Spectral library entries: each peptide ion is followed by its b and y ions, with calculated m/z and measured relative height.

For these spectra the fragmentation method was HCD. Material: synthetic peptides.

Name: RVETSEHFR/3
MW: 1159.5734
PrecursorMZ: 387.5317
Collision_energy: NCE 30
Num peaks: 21
175.119 45 y1
193.113 1 b3++
230.127 80 y3++
256.177 23 b2
287.153 1 b5++
294.648 5 y4++
322.187 100 y2
338.164 10 y5++
385.219 62 b3
388.688 5 y6++
420.204 8 b7++
459.246 98 y3
486.267 32 b4
502.743 5 y8++
573.299 35 b5
588.289 35 y4
675.321 27 y5
702.342 45 b6
776.369 7 y6
905.411 5 y7
1004.480 2 y8

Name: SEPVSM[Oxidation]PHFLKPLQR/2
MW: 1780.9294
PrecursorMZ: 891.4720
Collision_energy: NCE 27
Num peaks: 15
175.119 4 y1
500.235 3 b5
513.314 29 y4
568.340 7 y9++
641.409 11 y5
641.858 4 y10++
647.271 7 b6
685.374 13 y11++
754.493 4 y6
783.435 100 y13++
901.562 4 y7
1135.673 43 y9
1141.535 4 b10
1269.630 4 b11
1369.741 3 y11

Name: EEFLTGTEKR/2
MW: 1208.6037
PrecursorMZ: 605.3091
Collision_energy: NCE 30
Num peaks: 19
175.119 11 y1
259.092 42 b2
295.666 1 y5++
303.214 17 y2
346.190 9 y6++
402.732 9 y7++
406.161 24 b3
432.257 4 y3
476.267 30 y8++
519.245 3 b4
533.304 6 y4
540.788 7 y9++
590.326 61 y5
620.293 3 b5
691.373 100 y6
804.457 38 y7
951.526 27 y8
1035.499 1 b9
1080.568 1 y9

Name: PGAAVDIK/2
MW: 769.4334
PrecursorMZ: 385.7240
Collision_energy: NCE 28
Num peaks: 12
147.113 41 y1
155.081 25 b2
226.119 23 b3
260.197 100 y2
297.156 26 b4
375.224 8 y3
396.224 10 b5
474.292 6 y4
511.251 58 b6
545.329 5 y5
616.366 20 y6
673.388 75 y7

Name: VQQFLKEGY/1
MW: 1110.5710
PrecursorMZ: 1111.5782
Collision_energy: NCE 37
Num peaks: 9
182.081 6 y1
228.134 100 b2
356.193 81 b3
496.240 22 y4
503.261 20 b4
609.324 4 y5
616.345 2 b5
756.393 2 y6
873.483 3 b7

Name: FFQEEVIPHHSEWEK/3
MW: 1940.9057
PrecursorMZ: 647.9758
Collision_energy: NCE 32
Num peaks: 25
147.113 28 y1
276.155 4 y2
295.144 24 b2
296.142 5 y4++
408.188 7 y6++
423.203 12 b3
462.235 12 y3
476.717 22 y7++
525.244 65 y8++
552.245 3 b4
581.786 17 y9++
591.277 5 y4
631.320 4 y10++
678.309 21 y5
681.288 2 b5
695.841 8 y11++
760.362 22 y12++
780.356 3 b6
815.368 49 y6
824.392 11 y13++
897.926 4 y14++
952.427 12 y7
1049.480 100 y8
1162.564 11 y9
1261.632 4 y10

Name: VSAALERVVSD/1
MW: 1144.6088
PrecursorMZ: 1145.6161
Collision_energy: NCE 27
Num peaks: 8
329.182 11 b4
571.309 12 b6
575.315 61 y5
727.410 39 b7
826.478 13 b8
925.547 26 b9
959.516 13 y9
1012.579 100 b10

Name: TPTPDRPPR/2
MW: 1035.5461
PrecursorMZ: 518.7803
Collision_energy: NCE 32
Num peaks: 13
175.119 23 y1
199.108 57 b2
263.166 96 y4++
300.155 24 b3
369.224 66 y3
419.730 26 y7++
468.257 79 y8++
512.235 63 b5
525.326 100 y4
640.353 6 y5
668.336 34 b6
737.405 38 y6
838.453 15 y7